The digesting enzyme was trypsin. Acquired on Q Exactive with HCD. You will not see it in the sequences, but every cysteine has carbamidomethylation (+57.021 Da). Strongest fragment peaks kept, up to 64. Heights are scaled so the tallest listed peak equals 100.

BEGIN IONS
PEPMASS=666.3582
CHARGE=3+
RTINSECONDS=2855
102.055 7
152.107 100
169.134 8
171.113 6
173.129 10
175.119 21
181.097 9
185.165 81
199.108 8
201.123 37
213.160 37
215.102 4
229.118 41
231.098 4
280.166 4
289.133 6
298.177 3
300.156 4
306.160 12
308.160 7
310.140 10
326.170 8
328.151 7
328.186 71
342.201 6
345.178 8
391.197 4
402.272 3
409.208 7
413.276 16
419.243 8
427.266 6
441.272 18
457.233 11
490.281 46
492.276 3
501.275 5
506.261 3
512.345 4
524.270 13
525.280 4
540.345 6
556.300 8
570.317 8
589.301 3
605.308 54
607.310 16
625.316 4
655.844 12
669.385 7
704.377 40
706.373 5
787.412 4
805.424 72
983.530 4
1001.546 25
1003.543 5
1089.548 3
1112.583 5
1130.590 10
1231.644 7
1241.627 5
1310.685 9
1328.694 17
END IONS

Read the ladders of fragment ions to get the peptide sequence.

The precursor has m/z 666.3582 and charge 3+, which gives a neutral mass of 1996.053 Da.

y series, C-terminal end first, starting from the mass of water plus a proton (19.018):
y1 175.119: +156.101 = R
y2 306.160: +131.041 = M
y3 419.243: +113.083 = L/I
y4 490.281: +71.038 = A
y5 605.308: +115.027 = D
y6 704.377: +99.069 = V
y7 805.424: +101.047 = T
y? 1001.546: +196.122 = a gap that may be P + V (this step gives no order)
y? 1130.590: +129.044 = E
y? 1231.644: +101.054 = T
y? 1328.694: +97.050 = P
From the last y ion to the whole peptide (MH+): 668.37 = residues not identified by this step

With a proton (1.007) as the starting point, the b ladder from the N-terminus reads:
b2 213.160: +212.153 = a gap that may be L/I + V (this step gives no order)
b3 328.186: +115.026 = D
b4 441.272: +113.086 = L/I
b5 540.345: +99.073 = V
b6 669.385: +129.040 = E

So far the sequence reads <gap 212.153>DLVEPTE<gap 196.122>TVDALMR, with masses in place of the unread parts. L is written for L/I.

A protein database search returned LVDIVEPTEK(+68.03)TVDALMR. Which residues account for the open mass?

212.153: LV, 212.152 by calculation
196.122: K(+68.03), 196.121 by calculation
Whole peptide: calculated 1996.055 Da, measured 1996.053.

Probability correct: 0.99
Peak labels: 185.165 is a2 | 805.424 is y7 | 328.186 is b3 | 605.308 is y5 | 490.281 is y4 | 229.118 is int. DI | 704.377 is y6 | 201.123 is int. TV | 213.160 is b2 | 1001.546 is y8 | 175.119 is y1 | 441.272 is b4 | 1328.694 is y11 | 413.276 is a4 | 524.270 is int. PTEK(+68.03) | 306.160 is y2 | 655.844 is y11-H2O(2+) | 457.233 is int. DIVE | 310.140 is int. EPT-H2O | 1130.590 is y9 | 173.129 is int. TV-CO | 1310.685 is y11-H2O | 181.097 is int. PT-H2O | 419.243 is y3 | 199.108 is int. PT | 326.170 is int. EK(+68.03) | 102.055 is Imm-E | 328.151 is int. EPT | 669.385 is b6 | 308.160 is int. EK(+68.03)-H2O | 1231.644 is y10 | 289.133 is y2-NH3 | 171.113 is int. PT-CO | 540.345 is b5 | 342.201 is int. IVE | 501.275 is y8(2+) | 1112.583 is y9-H2O | 215.102 is int. VD | 625.316 is int. PTEK(+68.03)T | 231.098 is int. TE | 300.156 is int. DAL | 512.345 is a5 | 280.166 is int. K(+68.03)T-H2O | 983.530 is y8-H2O | 787.412 is y7-H2O | 492.276 is y8-H2O(2+) | 298.177 is int. K(+68.03)T